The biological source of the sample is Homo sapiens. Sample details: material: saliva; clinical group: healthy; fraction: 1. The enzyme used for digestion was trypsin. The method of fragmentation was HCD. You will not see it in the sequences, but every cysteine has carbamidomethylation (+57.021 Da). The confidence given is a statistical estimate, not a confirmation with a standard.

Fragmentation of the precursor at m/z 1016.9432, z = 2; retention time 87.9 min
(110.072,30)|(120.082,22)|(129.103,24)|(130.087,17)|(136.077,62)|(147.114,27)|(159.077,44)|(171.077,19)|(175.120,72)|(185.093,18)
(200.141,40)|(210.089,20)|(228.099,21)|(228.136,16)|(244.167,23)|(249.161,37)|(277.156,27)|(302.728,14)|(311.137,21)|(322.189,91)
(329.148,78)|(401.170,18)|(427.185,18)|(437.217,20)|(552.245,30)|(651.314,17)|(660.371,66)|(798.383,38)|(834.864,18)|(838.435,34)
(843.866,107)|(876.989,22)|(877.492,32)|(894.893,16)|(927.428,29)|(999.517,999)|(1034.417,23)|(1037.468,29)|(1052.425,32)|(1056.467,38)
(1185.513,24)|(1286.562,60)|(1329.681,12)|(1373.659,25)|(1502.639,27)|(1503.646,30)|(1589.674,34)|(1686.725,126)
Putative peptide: ASSTPSSETQ[Deamidated]EEFVDDFR (0.99)
Chemical formula: C85H125N21O37
Calculated monoisotopic mass: 2031.8545 Da
Precursor mass error: +8.5 ppm
Explained intensity: 36%
From protein: CAP-Gly domain-containing linker protein 1 (CLIP1, P30622)
Observed mass: 2031.872 Da
Residues whose order the peaks leave open: A1-S2, S3-T4, S7-E8
Peak assignments: 175.120 is y1; 322.189 is y2; 437.217 is y3; 552.245 is y4; 651.314 is y5; 798.383 is y6; 927.428 is y7; 1056.467 is y8; 1185.513 is y9; 1286.562 is y10; 1502.639 is y12; 1589.674 is y13; 1686.725 is y14; 843.866 is y14²⁺; 159.077 is b2; 834.864 is y14-H2O²⁺; 228.099 is b3-H2O; 329.148 is b4-H2O; 401.170 is int. PSSE; 120.082 is Imm-F; 1503.646 is y12+i